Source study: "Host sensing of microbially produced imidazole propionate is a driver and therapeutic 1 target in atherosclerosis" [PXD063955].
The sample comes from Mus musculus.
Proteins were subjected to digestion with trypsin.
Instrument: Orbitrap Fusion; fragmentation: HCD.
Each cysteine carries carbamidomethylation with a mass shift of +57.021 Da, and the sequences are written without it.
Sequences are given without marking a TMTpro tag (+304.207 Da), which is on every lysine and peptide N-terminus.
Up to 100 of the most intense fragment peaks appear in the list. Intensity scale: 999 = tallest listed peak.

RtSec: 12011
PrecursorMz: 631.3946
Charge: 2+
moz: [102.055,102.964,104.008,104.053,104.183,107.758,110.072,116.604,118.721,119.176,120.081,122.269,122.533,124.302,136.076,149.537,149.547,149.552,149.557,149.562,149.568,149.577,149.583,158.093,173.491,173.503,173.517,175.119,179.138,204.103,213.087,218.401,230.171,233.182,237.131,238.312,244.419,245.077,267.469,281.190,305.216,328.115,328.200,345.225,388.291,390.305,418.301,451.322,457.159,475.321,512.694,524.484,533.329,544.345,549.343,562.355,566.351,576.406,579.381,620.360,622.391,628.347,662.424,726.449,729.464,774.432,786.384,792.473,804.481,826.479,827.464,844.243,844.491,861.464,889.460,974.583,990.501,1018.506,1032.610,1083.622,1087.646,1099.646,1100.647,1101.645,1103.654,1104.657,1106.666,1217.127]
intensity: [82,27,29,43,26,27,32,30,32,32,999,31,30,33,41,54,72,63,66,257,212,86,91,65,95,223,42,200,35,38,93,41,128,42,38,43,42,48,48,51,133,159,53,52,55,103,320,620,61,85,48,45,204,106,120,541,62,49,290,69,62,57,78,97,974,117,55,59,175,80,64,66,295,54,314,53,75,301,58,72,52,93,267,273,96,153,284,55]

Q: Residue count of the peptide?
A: Peptide length = 9 residues.

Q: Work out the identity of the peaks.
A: y7+ = 729.464, b1+ = 418.301, y8+ = 844.491, b2+ = 533.329, y1+ = 175.119, b5+ = 804.481, intact tag = 305.216, a1+ = 390.305, y8-H2O+ = 826.479, b3+ = 620.360, y1-NH3+ = 158.093, y8-NH3+ = 827.464, precursor-H2O++ = 622.391, b7+ = 974.583, y3-NH3+ = 328.200, y3+ = 345.225

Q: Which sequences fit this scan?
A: LN[+0.9840]SLAIGLR
Certainty: 99%
Other candidates: -